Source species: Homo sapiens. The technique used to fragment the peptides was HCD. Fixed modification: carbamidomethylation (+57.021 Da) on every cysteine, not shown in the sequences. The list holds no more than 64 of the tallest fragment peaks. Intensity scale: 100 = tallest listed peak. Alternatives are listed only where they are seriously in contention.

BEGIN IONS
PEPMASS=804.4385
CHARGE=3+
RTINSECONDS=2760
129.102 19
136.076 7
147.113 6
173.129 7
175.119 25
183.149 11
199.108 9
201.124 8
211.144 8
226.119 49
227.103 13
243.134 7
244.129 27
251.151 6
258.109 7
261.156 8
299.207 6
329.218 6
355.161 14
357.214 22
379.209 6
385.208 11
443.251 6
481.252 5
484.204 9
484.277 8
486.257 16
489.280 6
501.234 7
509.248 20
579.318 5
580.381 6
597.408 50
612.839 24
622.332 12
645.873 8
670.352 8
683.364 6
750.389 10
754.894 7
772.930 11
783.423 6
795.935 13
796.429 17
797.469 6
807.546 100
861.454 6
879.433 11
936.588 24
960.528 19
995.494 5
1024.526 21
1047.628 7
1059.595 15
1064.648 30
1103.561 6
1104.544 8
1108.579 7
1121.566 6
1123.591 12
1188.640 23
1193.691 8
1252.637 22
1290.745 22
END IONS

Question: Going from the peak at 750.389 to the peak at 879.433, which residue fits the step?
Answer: The gap equals 129.044 and corresponds to glutamate (E), which has a residue mass of 129.043.

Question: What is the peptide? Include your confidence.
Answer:
* [Carbamyl]-SLQHLQEKNPEQEPIPIVLR 99%

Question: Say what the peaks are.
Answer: y7 (807.546), y5 (597.408), b2-H2O (226.119), y9 (1064.648), b2 (244.129), y1 (175.119), y8 (936.588), y11 (1290.745), b4 (509.248), b3-NH3 (355.161), int(PE) (227.103), b5 (622.332), int(PI-CO) (183.149), b7 (879.433), b6 (750.389), int(PE-CO) (199.108), int(PEQE) (484.204), y10 (1193.691), b9-NH3 (1104.544), int(PI) (211.144), y11(2+) (645.873), y9-NH3 (1047.628), int(QE) (258.109), y5(2+) (299.207), y5-NH3 (580.381), b9 (1121.566), b9-H2O (1103.561), int(HL) (251.151), int(LQH) (379.209), a4 (481.252)